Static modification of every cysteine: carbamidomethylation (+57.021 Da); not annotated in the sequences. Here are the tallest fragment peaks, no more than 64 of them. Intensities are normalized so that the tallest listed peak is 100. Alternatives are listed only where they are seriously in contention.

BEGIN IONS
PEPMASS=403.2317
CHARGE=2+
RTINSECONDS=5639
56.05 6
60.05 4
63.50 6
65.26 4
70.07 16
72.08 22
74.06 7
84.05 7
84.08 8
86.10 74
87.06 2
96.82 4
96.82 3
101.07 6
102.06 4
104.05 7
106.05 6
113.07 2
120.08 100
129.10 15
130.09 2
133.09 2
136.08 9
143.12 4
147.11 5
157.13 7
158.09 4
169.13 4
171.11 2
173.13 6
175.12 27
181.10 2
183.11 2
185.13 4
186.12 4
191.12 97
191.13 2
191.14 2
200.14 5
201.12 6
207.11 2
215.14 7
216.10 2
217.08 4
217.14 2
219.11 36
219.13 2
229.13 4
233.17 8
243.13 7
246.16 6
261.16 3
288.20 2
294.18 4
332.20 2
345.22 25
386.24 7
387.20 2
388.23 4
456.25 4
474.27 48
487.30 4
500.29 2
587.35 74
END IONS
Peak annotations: imm L/I = 86.10; imm F = 120.08; int LA-CO = 157.13; y1-NH3 = 158.09; y1 = 175.12; int LA = 185.13; a2 = 191.12; b2 = 219.11; int FL-CO = 233.17; int FL = 261.16; y2 = 288.20; y5(2+) = 294.18; b3 = 332.20; y4-H2O = 456.25; y4 = 474.27; y5 = 587.35
Top candidate: AFLADLR, 70%
Observed mass: 804.449 Da

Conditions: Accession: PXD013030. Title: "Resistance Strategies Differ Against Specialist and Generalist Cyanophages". Sample conditions: organism: Synechococcus; treatment: cyanophage infection. The protease used was trypsin. Measured on Q Exactive (HCD).